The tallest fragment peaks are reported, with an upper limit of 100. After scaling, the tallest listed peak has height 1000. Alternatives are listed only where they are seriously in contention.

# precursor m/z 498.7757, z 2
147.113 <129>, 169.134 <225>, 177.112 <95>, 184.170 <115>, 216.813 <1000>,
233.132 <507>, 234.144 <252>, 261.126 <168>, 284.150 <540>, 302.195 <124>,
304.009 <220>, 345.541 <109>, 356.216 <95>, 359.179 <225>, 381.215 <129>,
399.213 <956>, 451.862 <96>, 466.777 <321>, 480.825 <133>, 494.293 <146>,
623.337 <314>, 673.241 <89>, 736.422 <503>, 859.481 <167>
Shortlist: {"M(ox)LLELFSK": "99%"}
Modifications: oxidation on M1
Precursor mass error: +0.7 ppm
Source protein: Glutathione S-transferase omega (gsto1, Q6DHK5)
Location: 114-121
Residues the ladder does not order: M1-L2
Assigned peaks: 147.11 = y1; 233.13 = a2; 234.14 = y2; 261.13 = b2; 356.22 = internal LLE; 381.22 = y3; 466.78 = p-CH4SO++; 494.29 = y4; 623.34 = y5; 736.42 = y6

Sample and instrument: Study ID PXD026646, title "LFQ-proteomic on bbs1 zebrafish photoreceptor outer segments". Species of origin: Danio rerio. The proteins underwent trypsin digestion. Spectra were acquired by HCD fragmentation; the instrument was Q Exactive HF.